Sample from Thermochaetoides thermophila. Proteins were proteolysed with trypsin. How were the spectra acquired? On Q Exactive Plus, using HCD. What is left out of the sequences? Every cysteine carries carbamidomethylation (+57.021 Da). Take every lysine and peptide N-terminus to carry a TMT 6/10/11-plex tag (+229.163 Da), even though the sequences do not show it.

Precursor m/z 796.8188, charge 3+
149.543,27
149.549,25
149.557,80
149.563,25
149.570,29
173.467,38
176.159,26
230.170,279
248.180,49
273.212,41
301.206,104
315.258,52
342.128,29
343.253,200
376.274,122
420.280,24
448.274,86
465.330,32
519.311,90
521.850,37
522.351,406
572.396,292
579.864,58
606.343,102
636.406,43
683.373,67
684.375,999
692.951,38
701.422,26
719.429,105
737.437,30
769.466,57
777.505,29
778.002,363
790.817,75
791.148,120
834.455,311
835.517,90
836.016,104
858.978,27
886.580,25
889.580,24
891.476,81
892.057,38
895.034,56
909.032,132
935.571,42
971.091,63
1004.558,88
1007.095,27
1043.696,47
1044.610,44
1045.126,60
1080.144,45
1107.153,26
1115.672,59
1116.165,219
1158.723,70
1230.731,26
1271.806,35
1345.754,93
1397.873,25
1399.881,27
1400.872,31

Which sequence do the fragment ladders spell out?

The precursor ion at m/z 796.8188 carries charge 3+, so its neutral mass is 2387.435 Da.

y series | from C-terminus | start H2O + H+ (19.018):
y1 376.274: +357.256 = K(+229.16)
y3 572.396: +196.122 = a gap that may be P + V (this step gives no order)
y5 1043.696: +471.300 = a gap that may be K(+229.16) + N (this step gives no order)
y6 1158.723: +115.027 = D
y7 1271.806: +113.083 = L/I
How far from the last y ion to MH+? 1116.64 = a gap (residues unknown)

b ions, from the N-terminus, starting at a proton (1.007):
b1 301.206: +300.199 = A with the terminal +229.16
b2 448.274: +147.068 = F
b3 519.311: +71.037 = A
b4 606.343: +87.032 = S
b5 719.429: +113.086 = L/I
b6 834.455: +115.026 = tentatively D
b7 891.476: +57.021 = G
b8 1004.558: +113.082 = L/I
b10 1230.731: +226.173 = tentatively L/I + L/I
b11 1345.754: +115.023 = D

Given the precursor mass, the b ion at 1004.558 and the y ion at 1271.806 break bonds that are 113.09 apart: L/I

Combined: AFASL<115.026>GLLLD<471.300><196.122>K. These steps give only the mass of each gap. Mass does not tell L from I, so L stands for either.

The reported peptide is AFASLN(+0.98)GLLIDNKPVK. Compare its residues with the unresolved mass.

N(+0.98) accounts for the 115.026 gap (calc. 115.027).
NK(+229.16) accounts for the 471.300 gap (calc. 471.301).
PV accounts for the 196.122 gap (calc. 196.121).
Its calculated mass is 2387.440 Da, and the precursor gives 2387.435.

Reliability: firm, 99%
Peaks accounted for:
376.274,y1
572.396,y3
465.330,y4++
1043.696,y5
522.351,y5++
1158.723,y6
579.864,y6++
1271.806,y7
636.406,y7++
692.951,y8++
778.002,y10++
835.517,y11++
892.057,y12++
935.571,y13++
971.091,y14++
301.206,b1
448.274,b2
519.311,b3
606.343,b4
719.429,b5
834.455,b6
891.476,b7
1004.558,b8
1230.731,b10
1345.754,b11
909.032,b13++
1007.095,b15++
701.422,b5-H2O
273.212,a1
420.280,a2
790.817,p-H2O+++
791.148,p-NH3+++
230.170,intact tag
836.016,y11++ isotope